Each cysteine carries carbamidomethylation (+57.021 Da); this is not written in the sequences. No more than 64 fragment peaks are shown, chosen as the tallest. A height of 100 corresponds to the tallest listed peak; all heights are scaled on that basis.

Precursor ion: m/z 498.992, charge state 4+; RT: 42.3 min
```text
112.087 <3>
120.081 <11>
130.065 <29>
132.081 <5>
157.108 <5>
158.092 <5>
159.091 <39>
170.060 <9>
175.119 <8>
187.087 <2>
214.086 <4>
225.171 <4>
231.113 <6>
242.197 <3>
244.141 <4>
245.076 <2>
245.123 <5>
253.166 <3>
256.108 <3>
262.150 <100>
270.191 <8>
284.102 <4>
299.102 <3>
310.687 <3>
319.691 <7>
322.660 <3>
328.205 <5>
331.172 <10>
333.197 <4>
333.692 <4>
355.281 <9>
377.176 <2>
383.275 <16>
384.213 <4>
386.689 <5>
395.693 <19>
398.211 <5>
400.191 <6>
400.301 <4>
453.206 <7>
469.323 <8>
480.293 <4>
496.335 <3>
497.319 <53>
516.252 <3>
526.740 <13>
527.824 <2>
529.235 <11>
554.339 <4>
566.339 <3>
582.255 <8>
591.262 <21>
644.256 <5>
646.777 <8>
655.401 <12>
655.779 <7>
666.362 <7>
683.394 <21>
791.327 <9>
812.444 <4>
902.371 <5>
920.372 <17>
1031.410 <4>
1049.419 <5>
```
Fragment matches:
112.09  R-17 immonium
120.08  F immonium
157.11  y1-18
158.09  y1-17
159.09  W immonium
175.12  y1
242.20  a2
244.14  y2-18
245.08  internal DE
245.12  y2-17
253.17  b2-17
262.15  y2
270.19  b2
322.66  y5-17^2
331.17  y5^2
333.20  b5-18^2
333.69  b5-17^2
355.28  a3
377.18  y3
383.28  b3
386.69  y6-18^2
395.69  y6^2
398.21  b6-17^2
400.19  internal QRD
453.21  y7^2
469.32  a4
480.29  b4-17
497.32  b4
516.25  y4-17
526.74  y8^2
529.24  internal DEQR
582.26  y9-18^2
591.26  y9^2
646.78  y10-18^2
655.40  a5
655.78  y10^2
683.39  b5
812.44  b6
Rank 1: RLLNWEEFDEQRDSR [secure, 99%]
Modified residues: none | Calculated mass: 1991.9450 Da | Bond coverage: 12 of 14 | Taxon: Homo sapiens | Neutral mass: 1991.939 Da | Stretches of unproven order: R1-L2, Q11-R12

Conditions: The specimen is from Homo sapiens. Enzyme used for proteolysis: trypsin. The technique used to fragment the peptides was HCD.